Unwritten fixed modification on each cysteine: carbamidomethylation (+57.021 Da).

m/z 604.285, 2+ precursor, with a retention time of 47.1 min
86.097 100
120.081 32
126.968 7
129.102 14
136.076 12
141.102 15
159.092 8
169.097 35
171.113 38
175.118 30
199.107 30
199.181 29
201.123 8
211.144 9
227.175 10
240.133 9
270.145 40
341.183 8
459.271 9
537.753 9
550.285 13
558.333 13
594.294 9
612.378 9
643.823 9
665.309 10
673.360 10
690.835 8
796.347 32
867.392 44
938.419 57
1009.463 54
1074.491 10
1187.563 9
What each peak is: 175.118: y1 +R, 550.285: y4 +LMM, 665.309: y5 +D, 796.347: y6 +M, 867.392: y7 +A, 938.419: y8 +A, 1009.463: y9 +A, 199.107: b2 +TP, 270.145: b3 +A, 341.183: b4 +A, 171.113: a2, 141.102: internal PA-CO, 169.097: internal PA, 240.133: internal PAA, 86.097: imm L/I
Possible sequences: {"TPAAAMDLMMR": 0.99}
Modifications: none
Elemental formula: C49H86N14O15S3
Calculated monoisotopic mass: 1206.5559 Da
Intensity explained: 70%
Precursor neutral mass: 1206.555 Da

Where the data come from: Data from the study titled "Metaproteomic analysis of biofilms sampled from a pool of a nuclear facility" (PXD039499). The protein sample was treated with trypsin for digestion. Measurements were performed with Q Exactive HF as the instrument.